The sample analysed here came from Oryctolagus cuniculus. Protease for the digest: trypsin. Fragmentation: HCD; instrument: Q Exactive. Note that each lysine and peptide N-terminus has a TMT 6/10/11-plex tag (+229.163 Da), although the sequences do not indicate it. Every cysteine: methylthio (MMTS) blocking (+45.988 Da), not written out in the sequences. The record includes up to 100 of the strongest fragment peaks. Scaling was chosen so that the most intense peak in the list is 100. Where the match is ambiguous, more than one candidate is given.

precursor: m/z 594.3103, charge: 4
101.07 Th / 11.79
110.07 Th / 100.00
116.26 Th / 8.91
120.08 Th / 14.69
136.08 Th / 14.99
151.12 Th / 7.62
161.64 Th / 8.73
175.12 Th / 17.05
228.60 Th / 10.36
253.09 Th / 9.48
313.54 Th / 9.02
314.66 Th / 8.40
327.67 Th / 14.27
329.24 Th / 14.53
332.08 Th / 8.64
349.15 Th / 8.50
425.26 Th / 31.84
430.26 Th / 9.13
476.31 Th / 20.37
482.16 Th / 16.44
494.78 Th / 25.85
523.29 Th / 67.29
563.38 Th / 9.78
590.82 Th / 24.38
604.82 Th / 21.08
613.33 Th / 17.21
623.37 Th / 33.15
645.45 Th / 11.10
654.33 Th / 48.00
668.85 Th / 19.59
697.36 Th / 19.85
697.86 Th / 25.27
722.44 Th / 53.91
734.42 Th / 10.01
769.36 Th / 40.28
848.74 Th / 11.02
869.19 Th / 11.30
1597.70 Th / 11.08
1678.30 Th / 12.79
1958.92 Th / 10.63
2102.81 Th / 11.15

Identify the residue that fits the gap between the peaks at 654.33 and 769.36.
Delta = 115.03; match: aspartate (D) (residue mass 115.03).

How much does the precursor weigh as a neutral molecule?
With 1.00728 as the proton mass, (m/z − 1.00728) × 4 = 2373.212 Da.

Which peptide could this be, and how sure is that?
VFFVHEGYQGLVDGGDHIR
Est. probability: 99%

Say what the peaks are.
110.07 (immonium H), 523.29 (b7(2+)), 722.44 (b4), 654.33 (y6), 769.36 (y7), 623.37 (b3), 425.26 (y3), 494.78 (b6(2+)), 697.86 (b10(2+) 13C), 604.82 (b8(2+)), 476.31 (b2), 697.36 (b10(2+)), 668.85 (b9(2+)), 175.12 (y1), 136.08 (immonium Y), 120.08 (immonium F), 329.24 (b1), 327.67 (y6(2+)), 101.07 (immonium Q), 253.09 (int. DH), 430.26 (b5(2+)), 349.15 (int. GYQ)

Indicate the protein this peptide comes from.
ATP-dependent 6-phosphofructokinase, muscle type (PFKM, P00511), residues 48 to 66.

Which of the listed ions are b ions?
b1, b2, b3, b4, b5, b6, b7, b8, b9 and b10.

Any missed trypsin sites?
It has none.